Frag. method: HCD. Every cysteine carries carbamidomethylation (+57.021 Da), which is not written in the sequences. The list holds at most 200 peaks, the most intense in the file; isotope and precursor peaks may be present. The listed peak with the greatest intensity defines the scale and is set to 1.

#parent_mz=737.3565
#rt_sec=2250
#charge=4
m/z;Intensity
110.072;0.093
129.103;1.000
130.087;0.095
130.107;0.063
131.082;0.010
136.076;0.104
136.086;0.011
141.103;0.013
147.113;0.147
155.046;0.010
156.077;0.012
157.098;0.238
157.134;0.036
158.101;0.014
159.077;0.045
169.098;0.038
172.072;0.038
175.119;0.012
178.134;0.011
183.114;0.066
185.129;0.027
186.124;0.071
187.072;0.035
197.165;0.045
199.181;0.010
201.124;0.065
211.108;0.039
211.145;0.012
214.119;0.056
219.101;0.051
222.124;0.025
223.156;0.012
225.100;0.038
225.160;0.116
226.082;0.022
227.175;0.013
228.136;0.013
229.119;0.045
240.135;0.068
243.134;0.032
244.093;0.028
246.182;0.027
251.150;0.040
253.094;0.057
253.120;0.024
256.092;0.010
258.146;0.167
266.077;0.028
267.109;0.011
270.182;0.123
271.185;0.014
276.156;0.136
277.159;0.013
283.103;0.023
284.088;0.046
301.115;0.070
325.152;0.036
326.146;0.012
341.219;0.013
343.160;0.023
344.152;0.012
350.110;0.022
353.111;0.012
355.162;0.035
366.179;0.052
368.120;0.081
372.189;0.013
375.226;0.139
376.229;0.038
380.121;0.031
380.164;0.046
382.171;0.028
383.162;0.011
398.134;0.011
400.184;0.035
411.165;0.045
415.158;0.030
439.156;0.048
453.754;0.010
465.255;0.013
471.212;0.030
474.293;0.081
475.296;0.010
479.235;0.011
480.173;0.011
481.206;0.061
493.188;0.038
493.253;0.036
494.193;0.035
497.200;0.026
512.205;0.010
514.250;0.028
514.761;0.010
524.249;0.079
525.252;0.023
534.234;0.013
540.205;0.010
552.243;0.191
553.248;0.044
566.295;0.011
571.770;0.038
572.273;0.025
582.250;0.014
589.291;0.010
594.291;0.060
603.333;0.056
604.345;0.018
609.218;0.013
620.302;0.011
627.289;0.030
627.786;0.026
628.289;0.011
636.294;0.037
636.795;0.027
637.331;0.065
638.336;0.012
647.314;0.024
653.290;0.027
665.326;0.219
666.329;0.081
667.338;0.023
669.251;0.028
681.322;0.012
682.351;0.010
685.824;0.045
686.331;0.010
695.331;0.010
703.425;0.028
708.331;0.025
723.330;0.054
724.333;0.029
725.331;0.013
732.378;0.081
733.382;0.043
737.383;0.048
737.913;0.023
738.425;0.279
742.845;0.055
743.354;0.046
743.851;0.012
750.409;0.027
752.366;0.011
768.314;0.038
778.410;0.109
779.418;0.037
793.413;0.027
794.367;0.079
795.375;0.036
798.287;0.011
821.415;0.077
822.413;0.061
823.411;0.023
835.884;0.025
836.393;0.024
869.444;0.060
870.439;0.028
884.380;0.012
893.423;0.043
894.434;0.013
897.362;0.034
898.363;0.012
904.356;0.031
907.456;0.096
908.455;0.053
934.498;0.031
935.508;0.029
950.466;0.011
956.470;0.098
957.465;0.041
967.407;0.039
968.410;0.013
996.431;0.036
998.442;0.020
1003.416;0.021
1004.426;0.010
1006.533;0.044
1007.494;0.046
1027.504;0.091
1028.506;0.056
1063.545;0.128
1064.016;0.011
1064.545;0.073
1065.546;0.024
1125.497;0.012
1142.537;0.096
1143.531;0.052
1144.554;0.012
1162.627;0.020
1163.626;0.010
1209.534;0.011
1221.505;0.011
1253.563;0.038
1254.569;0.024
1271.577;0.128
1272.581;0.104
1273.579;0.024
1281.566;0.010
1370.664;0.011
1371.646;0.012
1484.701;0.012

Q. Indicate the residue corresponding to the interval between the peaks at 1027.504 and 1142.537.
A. For a gap of 115.033, the match is aspartate (D), with residue mass 115.027.

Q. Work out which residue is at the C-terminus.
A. That is lysine (K).

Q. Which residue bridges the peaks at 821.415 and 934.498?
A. The step is 113.083; leucine or isoleucine (L/I) has residue mass 113.084 and matches it.

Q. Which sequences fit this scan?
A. GVLADDHLIEVNGENVEDASHEEVVEK (almost certain, 99%)

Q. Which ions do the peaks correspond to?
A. immonium H at 110.072; a2 at 129.103; y1-NH3 at 130.087; a2 iso1 at 130.107; internal AS-CO at 131.082; y1 at 147.113; b2 at 157.098; internal LA-CO at 157.134; b2 iso1 at 158.101; internal AS at 159.077; internal NG at 172.072; internal LA at 185.129; internal VN-CO at 186.124; internal AD at 187.072; internal LI-CO at 199.181; internal EV-CO at 201.124; internal EV-H2O at 211.108; internal VN at 214.119; internal HL-CO at 223.156; internal SH at 225.100; internal EN-H2O at 226.082; internal LI at 227.175; internal EV at 229.119; internal IE at 243.134; internal EN at 244.093; internal HL at 251.150; internal DH at 253.094; y2-H2O at 258.146; internal HE at 267.109; b3 at 270.182; b3 iso1 at 271.185; y2 at 276.156; y2 iso1 at 277.159; internal NGE-H2O at 283.103; internal NGE at 301.115; internal EVN-H2O at 325.152; b4 at 341.219; internal EVN at 343.160; internal DHL at 366.179; internal DDH at 368.120; y3 at 375.226; y3 iso1 at 376.229; internal EVNG at 400.184; internal DASH at 411.165; internal NGEN at 415.158; internal ADDH at 439.156; y4 at 474.293; y4 iso1 at 475.296; internal DDHL at 481.206; y9++ at 514.250; y10++ at 571.770; y10++ iso1 at 572.273; y5 at 603.333; y11-H2O++ at 627.289; y11-H2O++ iso1 at 627.786; y11-H2O++ iso2 at 628.289; y11++ at 636.294; y11++ iso1 at 636.795; y12++ at 685.824; y12++ iso1 at 686.331; b7 at 708.331; y6 at 732.378; y6 iso1 at 733.382; y13++ at 742.845; y13++ iso1 at 743.354; y13++ iso2 at 743.851; b8 at 821.415; b8 iso1 at 822.413; b8 iso2 at 823.411; y15++ at 835.884; y15++ iso1 at 836.393; y7 at 869.444; y16-NH3++ at 884.380; b9 at 934.498; b9 iso1 at 935.508; y8 at 956.470; y8 iso1 at 957.465; y18-NH3++ at 998.442; y9 at 1027.504; y9 iso1 at 1028.506; b10 at 1063.545; b10 iso1 at 1064.545; b10 iso2 at 1065.546; y10-NH3 at 1125.497; y10 at 1142.537; y10 iso1 at 1143.531; b11 at 1162.627; b11 iso1 at 1163.626; y11-H2O at 1253.563; y11-H2O iso1 at 1254.569; y11 at 1271.577; y11 iso1 at 1272.581; y11 iso2 at 1273.579; y13 at 1484.701

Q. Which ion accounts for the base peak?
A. m/z 129.103 is labelled a2, which refers to the first 2 residues (GV), charge 1+, minus CO.

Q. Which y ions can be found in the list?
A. y1, y2, y3, y4, y5, y6, y7, y8, y9, y10, y11, y12, y13 and y15.

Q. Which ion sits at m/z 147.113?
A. m/z 147.113 is labelled y1, which refers to the last residue (K), charge 1+.